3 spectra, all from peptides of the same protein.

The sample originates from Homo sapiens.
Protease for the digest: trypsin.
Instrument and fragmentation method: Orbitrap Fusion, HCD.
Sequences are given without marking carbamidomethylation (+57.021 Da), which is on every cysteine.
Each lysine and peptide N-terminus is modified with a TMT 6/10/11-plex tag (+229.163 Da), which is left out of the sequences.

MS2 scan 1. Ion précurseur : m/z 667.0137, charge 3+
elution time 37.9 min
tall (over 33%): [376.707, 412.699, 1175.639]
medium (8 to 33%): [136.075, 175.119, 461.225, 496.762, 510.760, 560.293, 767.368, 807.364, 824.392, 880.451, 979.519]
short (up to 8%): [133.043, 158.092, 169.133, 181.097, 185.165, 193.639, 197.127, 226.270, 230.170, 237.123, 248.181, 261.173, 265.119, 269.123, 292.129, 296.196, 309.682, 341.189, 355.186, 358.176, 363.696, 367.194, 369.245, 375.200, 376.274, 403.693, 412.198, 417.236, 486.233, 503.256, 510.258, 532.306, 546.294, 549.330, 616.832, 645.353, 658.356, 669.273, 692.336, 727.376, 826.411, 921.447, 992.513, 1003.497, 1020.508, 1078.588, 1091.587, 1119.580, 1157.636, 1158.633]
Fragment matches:
* 175.119 = y1 +R
* 375.200 = y3 +AE
* 503.256 = y4 +Q
* 767.368 = y6 +TY
* 880.451 = y7 +L
* 979.519 = y8 +V
* 1078.588 = y9 +V
* 1175.639 = y10 +P
* 193.639 = b1^2 +R
* 549.330 = b2 +Y
* 355.186 = b3^2 +C
* 824.392 = b4 +D
* 412.699 = b4^2
* 921.447 = b5 +P
* 461.225 = b5^2
* 1020.508 = b6 +V
* 510.760 = b6^2
* 1119.580 = b7 +V
* 560.293 = b7^2
* 616.832 = b8^2 +L
* 158.092 = y1-NH3
* 486.233 = y4-NH3
* 1157.636 = y10-H2O
* 532.306 = b2-NH3
* 692.336 = b3-NH3
* 807.364 = b4-NH3
* 403.693 = b4-H2O^2
* 658.356 = b9-H2O^2
* 992.513 = a6
* 1091.587 = a7
* 169.133 = internal PV-CO
* 197.127 = internal PV
* 237.123 = internal TY-CO
* 265.119 = internal TY
* 292.129 = internal YQ
* 296.196 = internal PVV
* 133.043 = immonium C(cam)
* 136.075 = immonium Y
* 230.170 = intact tag
* 1158.633 = y10-H2O 13C
Likeliest peptide: RYCDPVVLTYQAER, probability 99%

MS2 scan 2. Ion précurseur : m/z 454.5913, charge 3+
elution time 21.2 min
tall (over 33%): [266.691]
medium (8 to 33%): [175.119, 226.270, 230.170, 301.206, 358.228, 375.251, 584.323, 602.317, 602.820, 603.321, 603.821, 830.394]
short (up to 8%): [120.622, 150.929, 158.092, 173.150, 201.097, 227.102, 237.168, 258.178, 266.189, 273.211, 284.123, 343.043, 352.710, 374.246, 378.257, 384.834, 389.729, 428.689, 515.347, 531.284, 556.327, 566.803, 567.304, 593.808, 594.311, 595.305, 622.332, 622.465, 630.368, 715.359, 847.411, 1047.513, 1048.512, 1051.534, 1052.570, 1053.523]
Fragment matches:
* 175.119 = y1 +R
* 266.691 = y2^2 +K
* 389.729 = y4^2 +MD
* 531.284 = y7^2 +GPE
* 301.206 = b1 +A
* 358.228 = b2 +G
* 584.323 = b4 +PE
* 715.359 = b5 +M
* 830.394 = b6 +D
* 158.092 = y1-NH3
* 515.347 = y2-NH3
* 258.178 = y2-NH3^2
* 273.211 = a1
* 556.327 = a4
* 227.102 = internal PE
* 284.123 = internal GPE
* 230.170 = intact tag
Likeliest peptide: AGPEMDKR, probability 99%

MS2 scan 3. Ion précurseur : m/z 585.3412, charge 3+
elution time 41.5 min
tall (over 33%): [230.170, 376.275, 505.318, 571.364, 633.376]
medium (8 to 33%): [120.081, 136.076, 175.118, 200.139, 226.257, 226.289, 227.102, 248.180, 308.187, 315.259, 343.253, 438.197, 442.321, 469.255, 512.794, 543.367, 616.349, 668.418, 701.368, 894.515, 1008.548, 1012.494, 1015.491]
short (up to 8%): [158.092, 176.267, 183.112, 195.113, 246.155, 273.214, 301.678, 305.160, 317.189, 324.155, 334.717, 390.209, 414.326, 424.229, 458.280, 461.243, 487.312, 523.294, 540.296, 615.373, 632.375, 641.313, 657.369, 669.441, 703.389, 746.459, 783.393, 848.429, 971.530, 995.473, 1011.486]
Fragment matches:
* 376.275 = y1 +K
* 505.318 = y2 +E
* 633.376 = y3 +Q
* 317.189 = y3^2
* 746.459 = y4 +I
* 343.253 = b1 +I
* 442.321 = b2 +V
* 571.364 = b3 +E
* 668.418 = b4 +P
* 894.515 = b6 +PE
* 1008.548 = b7 +N
* 487.312 = y2-H2O
* 616.349 = y3-NH3
* 308.187 = y3-H2O^2
* 971.530 = y6-H2O
* 315.259 = a1
* 414.326 = a2
* 543.367 = a3
* 195.113 = internal PP
* 227.102 = internal EP
* 324.155 = internal EPP
* 438.197 = internal PPEN
* 230.170 = intact tag
Likeliest peptide: IVEPPENIQEK, probability 99%

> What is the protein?
CCR4-NOT transcription complex subunit 1 (CNOT1, A5YKK6).